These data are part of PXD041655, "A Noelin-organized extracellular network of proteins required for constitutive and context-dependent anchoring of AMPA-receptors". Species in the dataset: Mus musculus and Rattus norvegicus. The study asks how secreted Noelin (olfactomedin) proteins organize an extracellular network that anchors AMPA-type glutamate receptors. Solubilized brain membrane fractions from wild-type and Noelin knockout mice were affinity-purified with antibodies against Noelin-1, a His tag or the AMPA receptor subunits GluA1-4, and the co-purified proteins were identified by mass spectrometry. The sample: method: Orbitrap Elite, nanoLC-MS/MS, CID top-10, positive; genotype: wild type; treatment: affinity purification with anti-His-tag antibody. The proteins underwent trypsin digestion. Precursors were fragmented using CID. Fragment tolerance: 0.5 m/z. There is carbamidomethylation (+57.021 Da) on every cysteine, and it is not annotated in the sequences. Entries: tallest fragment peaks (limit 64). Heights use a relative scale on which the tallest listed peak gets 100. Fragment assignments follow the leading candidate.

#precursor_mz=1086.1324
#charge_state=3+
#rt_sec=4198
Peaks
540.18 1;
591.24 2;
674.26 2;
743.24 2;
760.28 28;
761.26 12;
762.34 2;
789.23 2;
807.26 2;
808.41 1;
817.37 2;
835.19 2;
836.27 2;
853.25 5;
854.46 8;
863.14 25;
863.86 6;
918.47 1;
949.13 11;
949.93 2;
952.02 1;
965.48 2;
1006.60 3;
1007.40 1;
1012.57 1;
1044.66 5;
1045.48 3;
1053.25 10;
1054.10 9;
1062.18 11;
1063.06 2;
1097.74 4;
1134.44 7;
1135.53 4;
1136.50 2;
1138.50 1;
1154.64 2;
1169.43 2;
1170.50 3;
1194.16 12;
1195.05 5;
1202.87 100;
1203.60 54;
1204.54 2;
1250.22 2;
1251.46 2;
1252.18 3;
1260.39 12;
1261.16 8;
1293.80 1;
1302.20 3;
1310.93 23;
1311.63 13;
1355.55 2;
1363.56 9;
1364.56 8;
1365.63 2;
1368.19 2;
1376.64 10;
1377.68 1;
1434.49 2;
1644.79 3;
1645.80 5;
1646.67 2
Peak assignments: y6-NH3 at 743.24; y6 at 760.28; y6+i at 761.26; b7 at 853.25; y13²⁺ at 863.14; y15²⁺ at 949.13; y8 at 1006.60; y8+i at 1007.40; b18²⁺ at 1044.66; y17-H2O²⁺ or y17-NH3²⁺ at 1053.25; y17²⁺ at 1062.18; y18²⁺ at 1097.74; b10 at 1134.44; b10+i at 1135.53; y20²⁺ at 1202.87; a11 at 1203.60; y21²⁺ at 1260.39; y22²⁺ at 1310.93; y10 at 1355.55
Peptide call: FGS(+27.99)WMTDPLAPEGDNRVWYMDGYHNNR
Confidence: 40%
Other candidates: (+27.99)-FGSWMTDPLAPEGDNRVWYMDGYHNNR, 35%; FGSWMT(+27.99)DPLAPEGDNRVWYMDGYHNNR, 10%; none of these, 15%
These differ only in where the modification sits.